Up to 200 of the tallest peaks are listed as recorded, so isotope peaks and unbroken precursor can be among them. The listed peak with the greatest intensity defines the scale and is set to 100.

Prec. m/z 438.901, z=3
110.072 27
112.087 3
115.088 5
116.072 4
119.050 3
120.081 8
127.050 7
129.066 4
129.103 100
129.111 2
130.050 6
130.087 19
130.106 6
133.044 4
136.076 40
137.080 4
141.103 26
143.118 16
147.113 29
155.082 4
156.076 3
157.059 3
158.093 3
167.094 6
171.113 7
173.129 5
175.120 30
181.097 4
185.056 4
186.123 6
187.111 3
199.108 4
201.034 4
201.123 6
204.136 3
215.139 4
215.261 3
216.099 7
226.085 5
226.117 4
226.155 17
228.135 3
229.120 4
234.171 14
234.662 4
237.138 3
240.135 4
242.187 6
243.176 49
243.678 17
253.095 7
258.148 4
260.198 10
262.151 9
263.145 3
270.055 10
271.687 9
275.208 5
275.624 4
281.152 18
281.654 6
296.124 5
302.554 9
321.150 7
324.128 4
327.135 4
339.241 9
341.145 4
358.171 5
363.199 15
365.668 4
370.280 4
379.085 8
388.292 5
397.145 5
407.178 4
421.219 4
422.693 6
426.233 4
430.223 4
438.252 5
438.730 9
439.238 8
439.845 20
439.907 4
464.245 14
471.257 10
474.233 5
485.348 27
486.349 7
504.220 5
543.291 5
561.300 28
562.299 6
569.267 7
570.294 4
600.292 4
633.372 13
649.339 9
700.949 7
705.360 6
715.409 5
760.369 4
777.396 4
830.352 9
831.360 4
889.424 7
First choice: [Carbamidomethyl]-KGDLEDDPKLK
Reliability: 50%
Alternative assignments: KGD[Carbamidomethyl]LEDDPKLK, probability 15%; K[Carbamidomethyl]GDLEDDPKLK, probability 5%
Fragment ions for the first candidate: 147.113 y1 +K, 260.198 y2 +L, 388.292 y3 +K, 485.348 y4 +P, 243.176 y4^2, 715.409 y6 +DD, 186.123 b1 +[Carbamidomethyl]-K, 358.171 b3 +GD, 471.257 b4 +L, 600.292 b5 +E, 830.352 b7 +DD, 129.103 y1-H2O, 130.087 y1-NH3, 242.187 y2-H2O, 370.280 y3-H2O, 234.662 y4-NH3^2, 226.117 b2-NH3, 341.145 b3-NH3, 339.241 internal PKL, 243.678 y4^2+i, 486.349 y4+i, 831.360 b7+i

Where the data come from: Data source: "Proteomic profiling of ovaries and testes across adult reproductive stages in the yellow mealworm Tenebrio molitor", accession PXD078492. Derived from Tenebrio molitor. Gonad proteins digested to peptides; EASY-nLC 1200 with C18 trap and 15 cm analytical column, 120-min gradient, Q Exactive HF, data-dependent acquisition. Digestion of the proteins employed trypsin. Recorded with HCD fragmentation (instrument: Q Exactive HF).